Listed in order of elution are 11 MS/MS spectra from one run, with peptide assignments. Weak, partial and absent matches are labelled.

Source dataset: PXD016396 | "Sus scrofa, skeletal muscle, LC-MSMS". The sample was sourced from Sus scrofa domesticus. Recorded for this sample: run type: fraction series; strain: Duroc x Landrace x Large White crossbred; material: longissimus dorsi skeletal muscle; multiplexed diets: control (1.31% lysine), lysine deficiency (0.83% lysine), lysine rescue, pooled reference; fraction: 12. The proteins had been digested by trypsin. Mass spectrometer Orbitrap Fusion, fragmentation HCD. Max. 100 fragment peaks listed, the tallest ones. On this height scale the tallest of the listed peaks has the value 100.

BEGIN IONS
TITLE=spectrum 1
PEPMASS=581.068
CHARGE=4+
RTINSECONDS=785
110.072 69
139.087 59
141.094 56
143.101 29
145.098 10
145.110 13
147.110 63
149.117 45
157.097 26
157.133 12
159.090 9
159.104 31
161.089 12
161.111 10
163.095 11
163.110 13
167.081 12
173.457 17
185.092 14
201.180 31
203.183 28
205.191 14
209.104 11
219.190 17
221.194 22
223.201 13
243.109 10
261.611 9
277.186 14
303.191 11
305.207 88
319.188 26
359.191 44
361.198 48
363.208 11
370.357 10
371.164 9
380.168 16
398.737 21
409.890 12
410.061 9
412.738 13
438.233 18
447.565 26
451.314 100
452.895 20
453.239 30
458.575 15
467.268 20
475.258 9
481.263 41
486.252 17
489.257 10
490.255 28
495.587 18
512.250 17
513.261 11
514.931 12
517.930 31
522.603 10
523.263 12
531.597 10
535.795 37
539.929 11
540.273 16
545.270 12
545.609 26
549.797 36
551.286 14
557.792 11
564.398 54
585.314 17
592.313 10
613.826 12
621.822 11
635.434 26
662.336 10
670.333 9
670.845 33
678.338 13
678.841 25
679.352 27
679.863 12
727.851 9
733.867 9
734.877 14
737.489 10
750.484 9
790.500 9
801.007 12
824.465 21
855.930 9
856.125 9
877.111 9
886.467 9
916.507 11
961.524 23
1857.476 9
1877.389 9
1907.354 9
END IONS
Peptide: no confident match
Precursor neutral mass: 2320.243 Da

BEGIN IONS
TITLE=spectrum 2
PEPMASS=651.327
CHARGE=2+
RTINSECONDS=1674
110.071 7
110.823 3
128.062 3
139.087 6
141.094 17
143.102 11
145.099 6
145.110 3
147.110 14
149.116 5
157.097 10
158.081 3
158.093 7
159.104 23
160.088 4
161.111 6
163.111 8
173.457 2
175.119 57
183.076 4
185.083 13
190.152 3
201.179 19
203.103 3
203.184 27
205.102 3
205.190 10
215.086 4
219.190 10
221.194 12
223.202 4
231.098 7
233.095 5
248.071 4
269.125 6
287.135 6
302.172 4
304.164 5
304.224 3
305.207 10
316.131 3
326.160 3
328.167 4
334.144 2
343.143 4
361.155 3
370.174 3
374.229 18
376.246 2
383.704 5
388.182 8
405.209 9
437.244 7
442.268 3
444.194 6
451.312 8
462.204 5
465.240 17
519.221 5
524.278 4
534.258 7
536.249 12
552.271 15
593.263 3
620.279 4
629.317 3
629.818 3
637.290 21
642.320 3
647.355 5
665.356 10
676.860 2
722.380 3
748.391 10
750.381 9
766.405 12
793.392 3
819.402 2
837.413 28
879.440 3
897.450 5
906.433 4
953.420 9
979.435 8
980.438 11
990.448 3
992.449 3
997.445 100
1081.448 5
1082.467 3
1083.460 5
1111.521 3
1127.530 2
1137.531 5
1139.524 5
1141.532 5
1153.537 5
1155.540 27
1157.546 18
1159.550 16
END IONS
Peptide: [iTRAQ8plex]-C[Carbamidomethyl]SITMTER
Estimated confidence: 0.99
Next best: -
Mods: an iTRAQ 8-plex tag on the N-terminus and carbamidomethylation on C1 | Backbone bonds with an ion: 7 of 7 | Precursor neutral mass: 1300.639 Da
Peaks accounted for:
175.119 → y1
837.413 → y7
637.290 → y5
465.240 → b1
552.271 → b2
766.405 → b4
536.249 → y4
665.356 → b3
748.391 → b4-H2O
750.381 → y6
405.209 → y3
388.182 → y3-NH3
437.244 → a1
534.258 → b2-H2O
158.093 → y1-NH3
287.135 → y2-NH3
897.450 → b5
647.355 → b3-H2O
304.164 → y2
519.221 → y4-NH3
524.278 → a2
620.279 → y5-NH3
302.172 → internal SIT
316.131 → internal TMT-H2O
879.440 → b5-H2O
642.320 → p-H2O++
334.144 → internal TMT
819.402 → y7-H2O
1127.530 → b7

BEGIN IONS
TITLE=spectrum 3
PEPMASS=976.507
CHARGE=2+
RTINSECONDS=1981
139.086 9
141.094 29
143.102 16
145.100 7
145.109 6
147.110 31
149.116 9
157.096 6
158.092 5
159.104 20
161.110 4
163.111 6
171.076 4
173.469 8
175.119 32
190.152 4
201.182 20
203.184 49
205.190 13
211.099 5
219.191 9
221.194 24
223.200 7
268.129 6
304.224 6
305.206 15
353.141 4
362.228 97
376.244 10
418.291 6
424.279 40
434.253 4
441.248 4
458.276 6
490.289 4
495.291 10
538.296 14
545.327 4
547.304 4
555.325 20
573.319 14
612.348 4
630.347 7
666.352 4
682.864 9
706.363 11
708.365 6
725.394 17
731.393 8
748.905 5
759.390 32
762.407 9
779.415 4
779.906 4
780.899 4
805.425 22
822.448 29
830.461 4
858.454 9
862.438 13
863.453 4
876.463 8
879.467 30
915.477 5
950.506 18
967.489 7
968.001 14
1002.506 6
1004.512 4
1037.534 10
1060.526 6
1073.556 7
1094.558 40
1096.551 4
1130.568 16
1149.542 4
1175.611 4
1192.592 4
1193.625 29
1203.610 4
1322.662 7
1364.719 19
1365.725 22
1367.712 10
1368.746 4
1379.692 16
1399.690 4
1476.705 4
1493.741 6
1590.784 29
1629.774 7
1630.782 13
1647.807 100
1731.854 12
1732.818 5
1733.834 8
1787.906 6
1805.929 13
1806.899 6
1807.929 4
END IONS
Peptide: [iTRAQ8plex]-GPNGEVGSAGPP[Oxidation]GPP[Oxidation]GLR
Estimated confidence: 0.75
Next best: something else (0.25)
Precursor neutral mass: 1950.999 Da
Peaks accounted for:
1647.807 → b16-NH3
362.228 → b1
1094.558 → y12
759.390 → b5
175.119 → y1
879.467 → y9
1590.784 → y17
1193.625 → y13
822.448 → y8
805.425 → y8-NH3
555.325 → y5
950.506 → y10
725.394 → y7
1379.692 → y15
1130.568 → b10
538.296 → y5-NH3
573.319 → b3
968.001 → p-NH3++
862.438 → y9-NH3
1037.534 → y11
858.454 → b6
731.393 → a5
630.347 → b4
1073.556 → b9
967.489 → p-H2O++
1322.662 → y14
458.276 → y4
268.129 → internal GPP[Oxidation]
1002.506 → b8
708.365 → y7-NH3
157.096 → internal VG
1493.741 → y16
915.477 → b7
158.092 → y1-NH3
830.461 → a6
171.076 → internal P[Oxidation]G
545.327 → a3
1175.611 → y13-H2O
441.248 → y4-NH3
1476.705 → y16-NH3
612.348 → y6

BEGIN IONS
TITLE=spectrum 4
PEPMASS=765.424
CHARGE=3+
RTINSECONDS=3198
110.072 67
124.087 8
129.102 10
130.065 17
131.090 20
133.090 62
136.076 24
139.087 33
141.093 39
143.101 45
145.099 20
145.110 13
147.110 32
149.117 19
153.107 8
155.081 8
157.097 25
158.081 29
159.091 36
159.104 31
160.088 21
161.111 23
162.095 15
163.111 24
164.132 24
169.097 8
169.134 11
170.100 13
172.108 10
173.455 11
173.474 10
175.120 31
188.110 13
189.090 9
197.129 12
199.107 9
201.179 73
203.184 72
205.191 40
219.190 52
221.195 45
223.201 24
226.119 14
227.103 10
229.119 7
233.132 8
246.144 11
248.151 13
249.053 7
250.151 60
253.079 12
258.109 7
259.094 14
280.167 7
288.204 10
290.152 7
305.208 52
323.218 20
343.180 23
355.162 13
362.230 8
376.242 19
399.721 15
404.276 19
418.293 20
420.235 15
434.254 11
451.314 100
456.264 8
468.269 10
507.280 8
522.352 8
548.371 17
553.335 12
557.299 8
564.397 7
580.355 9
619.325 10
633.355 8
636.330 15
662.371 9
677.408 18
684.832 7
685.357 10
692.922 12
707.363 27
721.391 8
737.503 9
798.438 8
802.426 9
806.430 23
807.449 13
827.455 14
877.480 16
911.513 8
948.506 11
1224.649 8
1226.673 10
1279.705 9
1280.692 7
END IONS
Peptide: [iTRAQ8plex]-DHQLLQESLVFDNK[iTRAQ8plex]
Estimated confidence: 0.45
Next best: something else (0.55)
Precursor neutral mass: 2293.250 Da
Peaks accounted for:
451.314 → y1
110.072 → imm H
343.180 → b3++
399.721 → b4++
420.235 → b1
827.455 → y4
619.325 → b8-H2O++
685.357 → b3
662.371 → y3-H2O
456.264 → b5++
557.299 → b2
798.438 → b4
911.513 → b5

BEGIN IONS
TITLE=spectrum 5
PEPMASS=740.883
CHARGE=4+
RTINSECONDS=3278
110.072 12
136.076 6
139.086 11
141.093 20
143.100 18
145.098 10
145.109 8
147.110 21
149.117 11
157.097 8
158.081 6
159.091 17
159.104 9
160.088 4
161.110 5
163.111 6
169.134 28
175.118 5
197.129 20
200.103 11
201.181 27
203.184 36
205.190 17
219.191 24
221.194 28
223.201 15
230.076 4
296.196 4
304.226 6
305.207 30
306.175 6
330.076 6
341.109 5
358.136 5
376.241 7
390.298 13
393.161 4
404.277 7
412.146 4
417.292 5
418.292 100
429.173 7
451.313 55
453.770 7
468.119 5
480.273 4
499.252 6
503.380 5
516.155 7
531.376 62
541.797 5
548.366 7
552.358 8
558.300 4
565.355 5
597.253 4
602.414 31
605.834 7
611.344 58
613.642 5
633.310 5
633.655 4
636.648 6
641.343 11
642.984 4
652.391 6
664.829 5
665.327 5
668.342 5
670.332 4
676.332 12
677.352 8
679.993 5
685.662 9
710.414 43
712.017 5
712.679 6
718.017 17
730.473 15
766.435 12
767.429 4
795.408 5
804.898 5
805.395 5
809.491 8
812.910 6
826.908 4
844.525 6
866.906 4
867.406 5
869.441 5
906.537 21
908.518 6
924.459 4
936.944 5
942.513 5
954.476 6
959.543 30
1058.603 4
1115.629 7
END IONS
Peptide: [iTRAQ8plex]-IIAQNDVGLSETSPASEPVVC[Carbamidomethyl]K[iTRAQ8plex] and a potassium ion in place of a proton (+37.956 Da), position not fixed by the fragments
Estimated confidence: 0.90
Next best: -
Precursor neutral mass: 2959.503 Da
Peaks accounted for:
418.292 → b1
531.376 → b2
611.344 → y2
451.313 → y1
710.414 → y3
602.414 → b3
959.543 → b6
169.134 → internal PV-CO
906.537 → y5
197.129 → internal PV
730.473 → b4
390.298 → a1
200.103 → internal AQ
809.491 → y4
157.097 → internal VG
1115.629 → b8
453.770 → y5++
429.173 → internal AQND
844.525 → b5
306.175 → y2++
665.327 → y9++ isotope
358.136 → internal QND
867.406 → y13++ isotope
503.380 → a2
664.829 → y9++
942.513 → b6-NH3
230.076 → internal ND
1058.603 → b7
296.196 → internal PVV
866.906 → y13++

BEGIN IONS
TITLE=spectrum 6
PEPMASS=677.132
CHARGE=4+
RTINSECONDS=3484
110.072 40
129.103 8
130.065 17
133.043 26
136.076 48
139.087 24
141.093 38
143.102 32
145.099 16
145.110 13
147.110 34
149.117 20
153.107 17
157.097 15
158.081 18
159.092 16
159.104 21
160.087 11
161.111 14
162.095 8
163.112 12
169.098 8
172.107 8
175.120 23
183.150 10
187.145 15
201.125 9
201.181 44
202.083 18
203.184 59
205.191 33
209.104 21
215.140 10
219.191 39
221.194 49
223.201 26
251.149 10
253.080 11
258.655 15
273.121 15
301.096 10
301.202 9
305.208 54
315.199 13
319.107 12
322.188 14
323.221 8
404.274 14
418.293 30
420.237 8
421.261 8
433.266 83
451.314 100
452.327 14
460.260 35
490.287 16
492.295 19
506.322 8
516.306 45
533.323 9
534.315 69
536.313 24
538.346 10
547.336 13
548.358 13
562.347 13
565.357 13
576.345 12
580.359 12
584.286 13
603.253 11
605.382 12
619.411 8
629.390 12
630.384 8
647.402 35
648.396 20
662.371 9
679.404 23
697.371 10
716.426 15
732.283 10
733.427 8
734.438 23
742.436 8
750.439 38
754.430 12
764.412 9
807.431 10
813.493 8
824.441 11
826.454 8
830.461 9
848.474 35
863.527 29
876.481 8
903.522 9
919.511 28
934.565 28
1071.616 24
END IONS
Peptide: [iTRAQ8plex]-QTISNAC[Carbamidomethyl]GTIGLIHAIANNK[iTRAQ8plex] at M+1
Estimated confidence: 0.99
Next best: -
Mods: an iTRAQ 8-plex tag on the N-terminus, carbamidomethylation on C7 and an iTRAQ 8-plex tag on K20 | Backbone bonds with an ion: 14 of 19 | Precursor neutral mass: 2704.499 Da (M+1 peak)
Peaks accounted for:
451.314 → y1
433.266 → b1
534.315 → b2
516.306 → b2-H2O
110.072 → imm H
750.439 → y4
848.474 → b5
647.402 → b3
863.527 → y5
919.511 → b6
934.565 → y6
133.043 → imm C(cam)
536.313 → y7++
1071.616 → y7
734.438 → b4
679.404 → y3
273.121 → internal SNA
716.426 → b4-H2O
322.188 → internal IHA
565.357 → y2
319.107 → internal C[Carbamidomethyl]GT
629.390 → b3-H2O
301.096 → internal C[Carbamidomethyl]GT-H2O
662.371 → y3-NH3
830.461 → b5-H2O
619.411 → a3
733.427 → y4-NH3
813.493 → y13++
506.322 → a2
630.384 → b3-NH3

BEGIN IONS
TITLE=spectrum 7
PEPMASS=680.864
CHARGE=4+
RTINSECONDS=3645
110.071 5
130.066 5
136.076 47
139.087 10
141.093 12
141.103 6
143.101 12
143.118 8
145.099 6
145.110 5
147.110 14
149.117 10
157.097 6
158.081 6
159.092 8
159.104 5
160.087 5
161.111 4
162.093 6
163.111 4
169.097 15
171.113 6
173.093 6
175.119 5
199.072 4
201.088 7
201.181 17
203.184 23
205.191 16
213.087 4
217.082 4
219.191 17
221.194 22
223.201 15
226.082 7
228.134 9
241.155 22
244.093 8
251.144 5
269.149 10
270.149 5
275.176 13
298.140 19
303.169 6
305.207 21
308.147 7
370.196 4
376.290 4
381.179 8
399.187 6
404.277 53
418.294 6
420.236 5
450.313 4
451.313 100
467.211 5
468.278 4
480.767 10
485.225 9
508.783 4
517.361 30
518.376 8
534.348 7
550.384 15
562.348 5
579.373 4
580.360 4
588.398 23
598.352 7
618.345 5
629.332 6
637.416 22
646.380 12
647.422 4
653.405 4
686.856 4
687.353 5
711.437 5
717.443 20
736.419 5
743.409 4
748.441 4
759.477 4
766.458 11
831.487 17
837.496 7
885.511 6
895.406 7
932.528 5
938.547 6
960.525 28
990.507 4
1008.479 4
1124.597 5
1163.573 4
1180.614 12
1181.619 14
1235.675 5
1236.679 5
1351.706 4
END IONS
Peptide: [iTRAQ8plex]-VLAENEYGIGLPAETAESVK[iTRAQ8plex], carrying a sodium ion in place of a proton (+21.982 Da) at an undetermined site
Estimated confidence: 0.90
Next best: -
Precursor neutral mass: 2719.427 Da
Peaks accounted for:
451.313 → y1
404.277 → b1
136.076 → imm Y
517.361 → b2
960.525 → b6
588.398 → b3
637.416 → y3
717.443 → b4
831.487 → b5
550.384 → y2
1181.619 → b8 isotope
1180.614 → b8
766.458 → y4
228.134 → internal GIG
837.496 → y5
629.332 → y9++
938.547 → y6
932.528 → a6
748.441 → y4-H2O
376.290 → a1
1163.573 → b8-NH3

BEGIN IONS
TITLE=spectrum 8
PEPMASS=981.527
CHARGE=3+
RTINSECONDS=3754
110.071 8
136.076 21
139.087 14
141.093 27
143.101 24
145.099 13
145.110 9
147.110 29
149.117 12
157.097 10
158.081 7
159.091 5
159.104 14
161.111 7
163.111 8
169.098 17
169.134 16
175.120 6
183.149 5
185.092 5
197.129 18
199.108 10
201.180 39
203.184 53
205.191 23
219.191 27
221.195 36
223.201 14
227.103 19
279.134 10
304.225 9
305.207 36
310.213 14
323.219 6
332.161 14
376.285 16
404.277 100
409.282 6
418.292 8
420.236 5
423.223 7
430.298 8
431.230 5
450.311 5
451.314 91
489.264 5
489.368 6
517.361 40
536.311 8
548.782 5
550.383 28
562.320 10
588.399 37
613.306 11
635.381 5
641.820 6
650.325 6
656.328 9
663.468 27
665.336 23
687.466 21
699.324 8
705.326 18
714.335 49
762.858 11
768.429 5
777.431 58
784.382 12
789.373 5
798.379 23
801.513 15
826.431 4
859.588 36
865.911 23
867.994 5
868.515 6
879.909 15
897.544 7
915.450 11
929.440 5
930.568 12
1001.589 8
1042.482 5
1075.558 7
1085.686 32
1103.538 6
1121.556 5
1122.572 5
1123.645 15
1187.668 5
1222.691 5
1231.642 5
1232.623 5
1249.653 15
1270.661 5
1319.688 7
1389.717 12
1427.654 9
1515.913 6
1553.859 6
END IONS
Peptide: unknown
Precursor neutral mass: 2941.559 Da

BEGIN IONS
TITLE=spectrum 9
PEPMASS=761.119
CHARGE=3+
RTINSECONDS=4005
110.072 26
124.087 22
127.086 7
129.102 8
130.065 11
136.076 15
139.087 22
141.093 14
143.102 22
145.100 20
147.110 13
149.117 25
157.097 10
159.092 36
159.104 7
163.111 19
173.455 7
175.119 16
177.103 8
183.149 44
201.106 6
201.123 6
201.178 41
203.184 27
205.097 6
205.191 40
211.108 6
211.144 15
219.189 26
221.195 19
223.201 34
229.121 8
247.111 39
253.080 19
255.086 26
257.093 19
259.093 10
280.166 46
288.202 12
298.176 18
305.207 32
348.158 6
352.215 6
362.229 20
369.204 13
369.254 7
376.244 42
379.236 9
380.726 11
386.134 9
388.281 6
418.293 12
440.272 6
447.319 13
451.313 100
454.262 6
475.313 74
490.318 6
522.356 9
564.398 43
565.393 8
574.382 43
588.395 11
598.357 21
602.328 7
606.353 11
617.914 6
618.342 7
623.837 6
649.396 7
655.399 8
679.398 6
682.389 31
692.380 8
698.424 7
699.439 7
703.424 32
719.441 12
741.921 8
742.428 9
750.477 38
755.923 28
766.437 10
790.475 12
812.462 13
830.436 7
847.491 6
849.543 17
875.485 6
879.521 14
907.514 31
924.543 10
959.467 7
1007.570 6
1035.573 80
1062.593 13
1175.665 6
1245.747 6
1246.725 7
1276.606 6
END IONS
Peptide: [iTRAQ8plex]-AVVEGFQPISVVWLK[iTRAQ8plex] at M+1
Estimated confidence: 0.99
Next best: -
Mods: an iTRAQ 8-plex tag on the N-terminus and an iTRAQ 8-plex tag on K15 | Backbone bonds with an ion: 10 of 14 | Precursor neutral mass: 2280.335 Da (M+1 peak)
Peaks accounted for:
451.313 → y1
1035.573 → b7
475.313 → b2
280.166 → internal PIS-H2O
564.398 → y2
574.382 → b3
376.244 → b1
750.477 → y3
159.092 → imm W
703.424 → b4
907.514 → b6
682.389 → internal PISVVW
298.176 → internal PIS
849.543 → y4
879.521 → a6
447.319 → a2
742.428 → b5-H2O
1007.570 → a7

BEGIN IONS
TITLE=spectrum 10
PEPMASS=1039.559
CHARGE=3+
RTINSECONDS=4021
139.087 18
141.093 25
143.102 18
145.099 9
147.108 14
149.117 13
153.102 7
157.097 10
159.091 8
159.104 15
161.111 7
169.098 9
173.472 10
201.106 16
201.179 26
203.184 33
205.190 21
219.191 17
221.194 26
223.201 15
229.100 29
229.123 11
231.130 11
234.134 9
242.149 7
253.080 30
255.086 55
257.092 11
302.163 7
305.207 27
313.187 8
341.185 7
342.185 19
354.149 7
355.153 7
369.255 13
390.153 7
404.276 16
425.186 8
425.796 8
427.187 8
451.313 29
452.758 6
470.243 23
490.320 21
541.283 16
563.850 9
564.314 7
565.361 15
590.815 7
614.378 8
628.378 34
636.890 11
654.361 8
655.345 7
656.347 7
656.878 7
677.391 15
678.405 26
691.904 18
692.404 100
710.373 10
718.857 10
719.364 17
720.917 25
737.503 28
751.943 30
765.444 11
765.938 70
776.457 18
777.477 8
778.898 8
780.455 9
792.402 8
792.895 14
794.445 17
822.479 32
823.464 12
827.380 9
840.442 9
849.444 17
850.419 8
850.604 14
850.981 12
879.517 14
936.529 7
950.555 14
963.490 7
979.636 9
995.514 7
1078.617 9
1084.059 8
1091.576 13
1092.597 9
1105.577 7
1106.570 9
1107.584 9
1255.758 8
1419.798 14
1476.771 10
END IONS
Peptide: unidentified
Precursor neutral mass: 3115.655 Da

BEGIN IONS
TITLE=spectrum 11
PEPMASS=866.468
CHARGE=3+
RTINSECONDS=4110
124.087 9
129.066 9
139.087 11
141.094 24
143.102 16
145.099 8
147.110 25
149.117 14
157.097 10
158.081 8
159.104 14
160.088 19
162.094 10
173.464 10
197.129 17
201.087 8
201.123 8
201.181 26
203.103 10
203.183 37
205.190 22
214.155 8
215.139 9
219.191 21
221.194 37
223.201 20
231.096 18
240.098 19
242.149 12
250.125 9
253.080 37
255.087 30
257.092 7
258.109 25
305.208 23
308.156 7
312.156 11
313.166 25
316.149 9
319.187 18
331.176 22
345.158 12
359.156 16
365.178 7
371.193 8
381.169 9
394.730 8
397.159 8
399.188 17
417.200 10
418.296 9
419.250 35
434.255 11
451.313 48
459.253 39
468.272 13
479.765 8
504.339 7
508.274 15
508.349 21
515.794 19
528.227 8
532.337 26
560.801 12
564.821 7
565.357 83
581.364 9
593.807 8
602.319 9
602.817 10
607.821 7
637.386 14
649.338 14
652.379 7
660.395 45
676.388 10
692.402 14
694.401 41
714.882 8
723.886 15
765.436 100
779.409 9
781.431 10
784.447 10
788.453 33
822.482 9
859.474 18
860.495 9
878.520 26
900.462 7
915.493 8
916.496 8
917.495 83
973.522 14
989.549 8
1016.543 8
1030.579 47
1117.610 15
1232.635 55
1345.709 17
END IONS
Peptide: [iTRAQ8plex]-EASGPINFTVFLTMFGEK[iTRAQ8plex] at M+1
Estimated confidence: 0.90
Next best: -
Mods: an iTRAQ 8-plex tag on the N-terminus and an iTRAQ 8-plex tag on K18 | Backbone bonds with an ion: 9 of 17 | Precursor neutral mass: 2596.382 Da (M+1 peak)
Peaks accounted for:
917.495 → y13-NH3++
451.313 → y1
859.474 → b6
649.338 → b4
973.522 → b7
637.386 → y3
434.255 → b1
784.447 → y4
916.496 → y5 isotope
915.493 → y5
1016.543 → y6